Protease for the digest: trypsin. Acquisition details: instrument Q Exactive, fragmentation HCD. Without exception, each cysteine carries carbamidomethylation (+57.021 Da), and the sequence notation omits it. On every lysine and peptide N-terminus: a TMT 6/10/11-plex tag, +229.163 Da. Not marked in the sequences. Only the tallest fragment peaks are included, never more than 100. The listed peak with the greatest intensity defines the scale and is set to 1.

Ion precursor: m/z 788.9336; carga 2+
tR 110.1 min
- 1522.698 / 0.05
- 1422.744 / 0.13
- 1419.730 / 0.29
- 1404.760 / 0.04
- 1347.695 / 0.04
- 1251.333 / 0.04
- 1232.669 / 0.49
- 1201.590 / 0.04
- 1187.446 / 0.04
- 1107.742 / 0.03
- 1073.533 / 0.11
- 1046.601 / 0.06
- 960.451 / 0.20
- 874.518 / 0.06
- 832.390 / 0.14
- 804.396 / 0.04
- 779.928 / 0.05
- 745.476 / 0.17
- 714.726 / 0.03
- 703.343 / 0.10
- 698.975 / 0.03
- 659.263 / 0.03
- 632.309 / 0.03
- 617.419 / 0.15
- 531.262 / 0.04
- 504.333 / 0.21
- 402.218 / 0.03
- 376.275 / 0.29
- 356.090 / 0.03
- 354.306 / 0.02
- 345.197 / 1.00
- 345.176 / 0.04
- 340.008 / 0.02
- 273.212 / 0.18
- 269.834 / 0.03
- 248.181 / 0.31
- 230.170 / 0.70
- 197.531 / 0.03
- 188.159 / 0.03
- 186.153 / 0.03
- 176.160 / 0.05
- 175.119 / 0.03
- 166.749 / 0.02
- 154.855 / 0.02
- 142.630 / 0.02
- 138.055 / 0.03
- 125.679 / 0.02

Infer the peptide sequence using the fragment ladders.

Precursor record: m/z 788.9336 | charge 2+ | neutral mass 1575.853 Da.

The y-ion series, read from the C-terminus, with a start of 19.018 (water plus a proton):
y1 376.275: +357.257 = K(+229.16)
y2 504.333: +128.058 = Q
y3 617.419: +113.086 = L/I
y4 745.476: +128.057 = Q
y5 874.518: +129.042 = E
y7 1046.601: +172.083 = maybe A + T; order not shown
y? 1232.669: +186.068 = maybe W, or A + D, or E + G; order not shown
Gap from the last y ion to MH+: 344.19 = maybe D, after taking off the terminal +229.16

b ladder (N-terminus first), start = proton (1.007):
b1 345.197: +344.190 = maybe D, after taking off the terminal +229.16
b2 402.218: +57.021 = G
b3 531.262: +129.044 = E
b4 632.309: +101.047 = T
b5 703.343: +71.034 = A
b6 832.390: +129.047 = E
b7 960.451: +128.061 = Q
b8 1073.533: +113.082 = L/I
b9 1201.590: +128.057 = Q
Gap between the last b ion and the whole peptide (MH+, less water): 357.26 = K(+229.16)

What the steps support is (344.190 Da)GETAEQLQK; they leave the rest open. Leu and Ile weigh the same, so both are written L.

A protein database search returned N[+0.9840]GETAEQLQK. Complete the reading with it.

Gap 344.190 -> [+229.1629]-N[+0.9840] (344.190)
Its calculated mass is 1575.851 Da, and the precursor gives 1575.853.

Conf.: confident, 99%
Identified fragments: whole tag = 230.170, b1 = 345.197, y1 = 376.275, b2 = 402.218, y2 = 504.333, b3 = 531.262, y3 = 617.419, b4 = 632.309, b5 = 703.343, y4 = 745.476, precursor-H2O²⁺ = 779.928, a6 = 804.396, b6 = 832.390, y5 = 874.518, b7 = 960.451, y7 = 1046.601, b8 = 1073.533, b9 = 1201.590, y9 = 1232.669